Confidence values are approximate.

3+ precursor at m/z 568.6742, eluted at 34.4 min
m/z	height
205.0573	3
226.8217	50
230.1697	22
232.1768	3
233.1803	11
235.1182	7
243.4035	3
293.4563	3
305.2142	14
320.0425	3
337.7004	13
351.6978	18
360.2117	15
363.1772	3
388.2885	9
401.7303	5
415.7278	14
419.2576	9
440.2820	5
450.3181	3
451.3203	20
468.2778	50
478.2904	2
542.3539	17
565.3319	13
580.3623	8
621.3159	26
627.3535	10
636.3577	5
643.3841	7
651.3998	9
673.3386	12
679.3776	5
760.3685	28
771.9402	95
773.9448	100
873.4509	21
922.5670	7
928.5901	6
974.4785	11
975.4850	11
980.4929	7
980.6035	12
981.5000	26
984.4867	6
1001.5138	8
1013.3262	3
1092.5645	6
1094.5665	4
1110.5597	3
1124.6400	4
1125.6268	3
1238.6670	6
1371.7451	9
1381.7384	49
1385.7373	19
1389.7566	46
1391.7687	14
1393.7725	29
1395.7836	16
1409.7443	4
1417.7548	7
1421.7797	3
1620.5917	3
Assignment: [TMTpro]-NSN[Deamidated]K[TMTpro]AEK[TMTpro] 80% or none of these 20%
Precursor neutral mass: 1703.001 Da
Peak annotations: whole tag at 305.2142, b1 at 419.2576, y1 at 451.3203, a2 at 478.2904, y4 2+ at 542.3539, y2 at 580.3623, b3 at 621.3159, b6 2+ at 627.3535, y6 2+ at 643.3841, y3 at 651.3998

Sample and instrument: Digestion of the proteins employed trypsin. Acquired on Orbitrap Fusion Lumos.